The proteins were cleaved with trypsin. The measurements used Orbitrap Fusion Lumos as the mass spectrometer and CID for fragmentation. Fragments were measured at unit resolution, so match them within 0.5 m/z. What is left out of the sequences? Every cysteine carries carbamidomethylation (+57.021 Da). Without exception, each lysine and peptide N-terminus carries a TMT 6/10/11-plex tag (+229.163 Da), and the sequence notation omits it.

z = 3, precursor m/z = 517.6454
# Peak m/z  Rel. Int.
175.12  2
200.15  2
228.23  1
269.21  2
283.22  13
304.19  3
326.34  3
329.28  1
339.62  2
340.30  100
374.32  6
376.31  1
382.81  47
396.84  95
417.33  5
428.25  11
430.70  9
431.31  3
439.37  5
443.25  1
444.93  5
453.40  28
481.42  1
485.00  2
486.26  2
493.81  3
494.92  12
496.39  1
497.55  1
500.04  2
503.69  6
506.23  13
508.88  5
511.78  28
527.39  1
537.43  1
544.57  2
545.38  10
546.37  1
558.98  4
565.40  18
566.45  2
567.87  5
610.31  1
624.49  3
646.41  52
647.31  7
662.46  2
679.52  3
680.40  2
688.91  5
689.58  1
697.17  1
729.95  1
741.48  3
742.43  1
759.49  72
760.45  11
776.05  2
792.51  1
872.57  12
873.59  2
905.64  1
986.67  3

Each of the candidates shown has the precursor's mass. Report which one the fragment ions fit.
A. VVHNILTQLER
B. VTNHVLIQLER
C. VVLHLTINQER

(A)

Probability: 99%
Peak identities: 304.19 y_2, 417.33 y_3, 545.38 y_4, 646.41 y_5, 759.49 y_6, 872.57 y_7, 986.67 y_8, 493.81 y_8++, 565.40 b_3, 283.22 b_3++, 679.52 b_4, 340.30 b_4++, 792.51 b_5, 396.84 b_5++, 905.64 b_6, 453.40 b_6++, 567.87 b_8++, 624.49 b_9++, 688.91 b_10++, 741.48 y_6-H2O, 494.92 b_7-H2O++, 558.98 b_8-H2O++, 511.78 precursor-H2O+++, 546.37 y_4 iso1, 566.45 b_3 iso1, 647.31 y_5 iso1, 742.43 y_6-H2O iso1, 760.45 y_6 iso1, 873.59 y_7 iso1